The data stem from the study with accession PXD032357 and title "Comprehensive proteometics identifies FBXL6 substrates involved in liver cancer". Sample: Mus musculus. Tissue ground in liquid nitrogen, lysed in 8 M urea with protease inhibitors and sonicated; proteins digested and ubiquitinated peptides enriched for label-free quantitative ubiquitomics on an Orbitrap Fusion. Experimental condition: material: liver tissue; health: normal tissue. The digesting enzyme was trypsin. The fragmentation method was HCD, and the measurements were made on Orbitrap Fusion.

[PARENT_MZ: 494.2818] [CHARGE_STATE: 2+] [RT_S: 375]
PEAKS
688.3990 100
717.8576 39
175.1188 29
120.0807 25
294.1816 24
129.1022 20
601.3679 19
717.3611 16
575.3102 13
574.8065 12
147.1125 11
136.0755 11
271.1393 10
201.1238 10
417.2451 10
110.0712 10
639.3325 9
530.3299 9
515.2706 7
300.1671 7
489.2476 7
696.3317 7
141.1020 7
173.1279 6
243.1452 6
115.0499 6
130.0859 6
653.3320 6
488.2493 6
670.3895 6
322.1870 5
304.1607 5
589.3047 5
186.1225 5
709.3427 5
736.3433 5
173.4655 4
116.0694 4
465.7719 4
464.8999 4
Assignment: GK[+114.0429]SALLER
Confidence in the match: 99%
Other candidates: none close
Molecular formula: C41H74N14O14 | Calculated monoisotopic mass: 986.5509 Da | Error: -1.9 ppm | Backbone bonds with an ion: 7 of 7 | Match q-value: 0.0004 | Protein: Trafficking protein particle complex subunit 5 (Trappc5, Q9CQA1) | Residues: 8-15
Explained peaks:
y6	688.40
y1	175.12
y5	601.37
y3	417.25
y4	530.33
b2	300.17
y6-H2O	670.39
y2	304.16
y7^2+	465.77